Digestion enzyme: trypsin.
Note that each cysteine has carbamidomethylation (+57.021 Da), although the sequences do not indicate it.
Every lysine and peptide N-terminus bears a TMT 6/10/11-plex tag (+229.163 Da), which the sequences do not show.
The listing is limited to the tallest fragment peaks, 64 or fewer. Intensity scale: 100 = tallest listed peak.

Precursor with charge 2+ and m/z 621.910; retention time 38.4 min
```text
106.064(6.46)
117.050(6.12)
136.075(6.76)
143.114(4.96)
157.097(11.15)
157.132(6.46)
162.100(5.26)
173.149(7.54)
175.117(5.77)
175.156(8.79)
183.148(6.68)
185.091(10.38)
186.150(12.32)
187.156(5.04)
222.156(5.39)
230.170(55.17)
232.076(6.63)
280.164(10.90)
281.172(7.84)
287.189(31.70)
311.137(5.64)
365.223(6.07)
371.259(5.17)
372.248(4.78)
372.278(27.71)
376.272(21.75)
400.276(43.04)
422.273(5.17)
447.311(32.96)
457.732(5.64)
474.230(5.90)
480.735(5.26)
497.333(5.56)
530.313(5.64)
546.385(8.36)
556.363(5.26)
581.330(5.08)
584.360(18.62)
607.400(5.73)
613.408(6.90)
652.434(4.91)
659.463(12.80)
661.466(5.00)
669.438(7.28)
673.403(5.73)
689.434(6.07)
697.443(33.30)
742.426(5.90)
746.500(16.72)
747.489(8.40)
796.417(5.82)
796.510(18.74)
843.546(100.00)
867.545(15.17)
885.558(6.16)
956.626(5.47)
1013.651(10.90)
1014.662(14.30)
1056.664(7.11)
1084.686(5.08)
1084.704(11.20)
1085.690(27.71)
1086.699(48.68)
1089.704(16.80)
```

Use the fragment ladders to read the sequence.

Precursor m/z 621.910 at 2+ works out to 1241.805 Da neutral mass.

Take water plus a proton (19.018) as the start and read the y series from the C-terminus:
y1 376.272: +357.254 = K(+229.16)
y2 447.311: +71.039 = A
y3 546.385: +99.074 = V
y4 659.463: +113.078 = L/I
y5 746.500: +87.037 = S
y6 843.546: +97.046 = P
y7 956.626: +113.080 = L/I
Going from the last y ion to the whole peptide (MH+): 286.19 = G with the terminal +229.16

In the b series, reading runs from the N-terminus and begins at a proton (1.007):
b1 287.189: +286.182 = G with the terminal +229.16
b2 400.276: +113.087 = L/I
b3 497.333: +97.057 = P
b4 584.360: +87.027 = S
b5 697.443: +113.083 = L/I
b6 796.510: +99.067 = V
b7 867.545: +71.035 = A
From the final b ion to the whole peptide (MH+ minus water): 357.26 = K(+229.16)

Matched peptide: GLPSLVAK. Calculated mass: 1241.811 Da. The ladders do not distinguish L from I.

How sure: near certain, 99%
Assignments: y6+ (843.546), tag ion (230.170), b2+ (400.276), b5+ (697.443), y2+ (447.311), b1+ (287.189), a2+ (372.278), y1+ (376.272), b6+ (796.510), b4+ (584.360), y5+ (746.500), b7+ (867.545), y4+ (659.463), internal PS-CO (157.097), internal PS (185.091), y3+ (546.385), precursor-NH3++ (613.408), b3+ (497.333), y7+ (956.626), a4+ (556.363), y6++ (422.273)